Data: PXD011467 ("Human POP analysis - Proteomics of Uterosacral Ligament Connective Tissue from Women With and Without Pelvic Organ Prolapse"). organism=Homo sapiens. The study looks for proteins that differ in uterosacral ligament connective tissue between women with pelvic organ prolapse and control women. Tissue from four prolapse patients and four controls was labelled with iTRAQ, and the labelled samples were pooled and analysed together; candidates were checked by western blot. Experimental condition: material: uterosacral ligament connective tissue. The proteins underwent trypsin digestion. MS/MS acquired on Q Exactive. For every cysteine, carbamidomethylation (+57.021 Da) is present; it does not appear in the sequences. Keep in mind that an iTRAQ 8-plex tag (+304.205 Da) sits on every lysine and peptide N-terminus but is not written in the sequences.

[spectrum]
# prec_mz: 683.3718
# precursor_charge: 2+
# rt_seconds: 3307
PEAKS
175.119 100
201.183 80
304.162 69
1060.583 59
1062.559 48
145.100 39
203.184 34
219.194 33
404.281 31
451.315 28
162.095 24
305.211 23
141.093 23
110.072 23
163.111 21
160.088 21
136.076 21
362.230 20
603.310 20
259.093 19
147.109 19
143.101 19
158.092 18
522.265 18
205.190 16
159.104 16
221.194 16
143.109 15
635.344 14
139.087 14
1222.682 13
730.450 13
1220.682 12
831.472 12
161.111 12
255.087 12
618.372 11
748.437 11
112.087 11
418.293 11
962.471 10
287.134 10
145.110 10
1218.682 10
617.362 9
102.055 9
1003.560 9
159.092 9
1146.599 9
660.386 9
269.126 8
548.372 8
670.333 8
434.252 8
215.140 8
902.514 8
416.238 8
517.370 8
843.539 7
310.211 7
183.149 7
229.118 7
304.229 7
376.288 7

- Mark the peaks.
  175.119: y(1) +R
304.162: y(2) +E
603.310: y(5) +ALD
962.471: y(8) +IMD
404.281: b(1) +V
517.370: b(2) +I
158.092: y(1)-NH3
287.134: y(2)-NH3
376.288: a(1)
102.055: imm. E
112.087: imm. R-NH3
305.211: tag ion

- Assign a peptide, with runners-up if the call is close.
  VIMDALDER 99%
Probably co-isolated: GCILTLVER (2+), giving b(2) 522.265, y(5) 617.362, y(6) 730.450, b(4) 748.437, y(8) 1003.560